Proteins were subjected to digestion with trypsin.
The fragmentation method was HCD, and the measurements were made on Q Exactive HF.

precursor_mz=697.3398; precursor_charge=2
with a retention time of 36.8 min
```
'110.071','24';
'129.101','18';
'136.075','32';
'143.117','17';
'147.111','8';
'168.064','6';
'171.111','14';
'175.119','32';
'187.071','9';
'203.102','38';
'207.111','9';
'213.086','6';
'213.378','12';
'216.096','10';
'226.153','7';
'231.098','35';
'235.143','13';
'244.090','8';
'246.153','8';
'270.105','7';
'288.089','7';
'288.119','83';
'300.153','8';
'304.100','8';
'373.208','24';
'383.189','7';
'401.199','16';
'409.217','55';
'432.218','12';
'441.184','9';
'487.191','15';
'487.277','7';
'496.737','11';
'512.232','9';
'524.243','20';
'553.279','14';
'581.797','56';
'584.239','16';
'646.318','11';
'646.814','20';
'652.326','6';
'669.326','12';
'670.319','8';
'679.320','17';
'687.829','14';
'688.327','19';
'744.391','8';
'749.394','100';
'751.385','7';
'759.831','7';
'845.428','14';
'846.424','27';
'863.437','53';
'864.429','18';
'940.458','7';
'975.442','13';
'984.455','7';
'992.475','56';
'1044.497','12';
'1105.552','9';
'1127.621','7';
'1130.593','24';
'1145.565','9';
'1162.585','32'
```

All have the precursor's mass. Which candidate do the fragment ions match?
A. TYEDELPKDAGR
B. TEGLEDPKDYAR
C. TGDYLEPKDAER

The answer is TEGLEDPKDYAR, option B. b and y ions with a match: 2 for A, 10 for B and 2 for C.

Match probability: 90%
Labelled peaks: imm. Y at 136.075, internal GL-CO at 143.117, internal GL at 171.111, y1 at 175.119, internal EG at 187.071, a2 at 203.102, b2-H2O at 213.086, internal PK at 226.153, b2 at 231.098, y2 at 246.153, b3-H2O at 270.105, b3 at 288.119, internal EGL at 300.153, a4 at 373.208, b4-H2O at 383.189, b4 at 401.199, y3 at 409.217, b5-H2O at 512.232, y4 at 524.243, y11++ at 646.814, p-H2O++ at 688.327, y6 at 749.394, y7-H2O at 846.424, y7 at 864.429, y8-H2O at 975.442, y10-H2O at 1145.565